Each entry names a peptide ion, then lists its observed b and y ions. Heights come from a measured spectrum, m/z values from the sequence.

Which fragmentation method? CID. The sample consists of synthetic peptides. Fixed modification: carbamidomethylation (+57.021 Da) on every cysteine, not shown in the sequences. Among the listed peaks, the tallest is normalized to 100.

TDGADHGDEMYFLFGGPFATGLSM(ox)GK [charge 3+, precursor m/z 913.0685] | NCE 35
304.657,1 (y6^2+)
345.140,1 (b4)
351.170,10 (y3)
438.202,28 (y4)
460.167,2 (b5)
512.760,58 (y10^2+)
541.271,29 (y11^2+)
551.286,10 (y5)
569.782,18 (y12^2+)
597.226,7 (b6)
608.307,44 (y6)
643.316,37 (y13^2+)
654.248,4 (b7)
670.248,22 (b12^2+)
699.858,9 (y14^2+)
709.355,69 (y7)
726.790,57 (b13^2+)
769.275,6 (b8)
773.392,24 (y15^2+)
780.392,39 (y8)
800.325,71 (b14^2+)
828.835,47 (b15^2+)
854.924,8 (y16^2+)
857.346,82 (b16^2+)
898.317,8 (b9)
920.444,2 (y17^2+)
927.460,6 (y9)
979.407,26 (b18^2+)
1014.925,73 (b19^2+)
1024.513,100 (y10)
1029.358,8 (b10)
1042.479,2 (y19^2+)
1065.449,51 (b20^2+)
1070.990,6 (y20^2+)
1081.535,55 (y11)
1093.960,11 (b21^2+)
1138.556,96 (y12)
1139.519,44 (y21^2+)
1150.502,70 (b22^2+)
1192.421,19 (b11)
1194.018,27 (b23^2+)
1197.032,4 (y22^2+)
1232.551,3 (y23^2+)
1261.062,2 (y24^2+)
1267.536,44 (b24^2+)
1285.625,38 (y13)
1296.046,7 (b25^2+)
1339.490,19 (b12)
1398.709,7 (y14)
1452.574,25 (b13)
1599.642,9 (b14)
1656.663,13 (b15)
1713.685,18 (b16)

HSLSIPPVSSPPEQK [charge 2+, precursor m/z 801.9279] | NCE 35
338.182,4 (b3)
404.214,2 (y3)
425.214,3 (b4)
484.756,2 (y9^2+)
501.267,1 (y4)
503.272,9 (b10^2+)
533.282,3 (y10^2+)
538.298,23 (b5)
598.320,12 (y5)
600.325,4 (b12^2+)
664.846,2 (b13^2+)
685.352,4 (y6)
689.882,1 (y13^2+)
728.875,16 (b14^2+)
732.404,2 (b7)
772.384,7 (y7)
831.472,2 (b8)
918.504,2 (b9)
968.505,3 (y9)
1005.536,5 (b10)
1065.557,100 (y10)
1102.589,2 (b11)
1178.642,4 (y11)
1265.674,5 (y12)
1328.684,7 (b13)
1378.758,5 (y13)
1456.743,2 (b14)
1465.790,1 (y14)

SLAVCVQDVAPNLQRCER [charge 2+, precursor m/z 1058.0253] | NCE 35
371.229,2 (b4)
464.192,4 (y3)
531.260,3 (b5)
572.288,4 (y9^2+)
620.293,3 (y4)
621.822,100 (y10^2+)
630.328,4 (b6)
679.336,6 (y11^2+)
743.365,4 (y12^2+)
748.352,1 (y5)
758.387,2 (b7)
792.899,5 (y13^2+)
826.433,3 (b15^2+)
861.436,1 (y6)
872.914,6 (y14^2+)
873.413,12 (b8)
922.449,3 (y15^2+)
957.967,14 (y16^2+)
970.969,5 (b17^2+)
972.482,8 (b9)
975.479,4 (y7)
1014.509,17 (y17^2+)
1043.519,17 (b10)
1072.532,8 (y8)
1143.569,12 (y9)
1242.637,62 (y10)
1254.615,2 (b12)
1357.664,4 (y11)
1367.699,1 (b13)
1495.757,1 (b14)
1651.858,5 (b15)
1811.889,1 (b16)
1940.932,22 (b17)

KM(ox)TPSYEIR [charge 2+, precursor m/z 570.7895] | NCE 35
175.119,6 (y1)
276.138,11 (b2)
288.203,78 (y2)
377.185,7 (b3)
382.701,5 (y6^2+)
417.246,2 (y3)
433.224,2 (y7^2+)
506.742,9 (y8^2+)
580.309,2 (y4)
667.341,5 (y5)
724.333,1 (b6)
764.394,100 (y6)
853.376,46 (b7)
865.441,81 (y7)
966.460,5 (b8)
1012.477,81 (y8)

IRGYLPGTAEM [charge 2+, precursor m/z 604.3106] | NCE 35
270.192,6 (b2)
279.101,8 (y2)
302.184,1 (b5^2+)
327.214,9 (b3)
350.138,7 (y3)
429.745,3 (b8^2+)
451.186,3 (y4)
465.264,14 (b9^2+)
490.277,26 (b4)
508.207,5 (y5)
529.785,100 (b10^2+)
547.769,7 (y10^2+)
700.414,3 (b6)
718.344,8 (y7)
757.436,3 (b7)
858.483,15 (b8)
929.520,33 (b9)
938.429,2 (y9)
1058.563,14 (b10)

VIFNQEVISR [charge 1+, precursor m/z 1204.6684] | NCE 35
360.228,2 (b3)
375.235,8 (y3)
474.303,100 (y4)
602.330,25 (b5)
603.346,24 (y5)
731.405,78 (y6)
830.441,34 (b7)
845.448,36 (y7)
943.525,20 (b8)
992.516,29 (y8)
1105.600,2 (y9)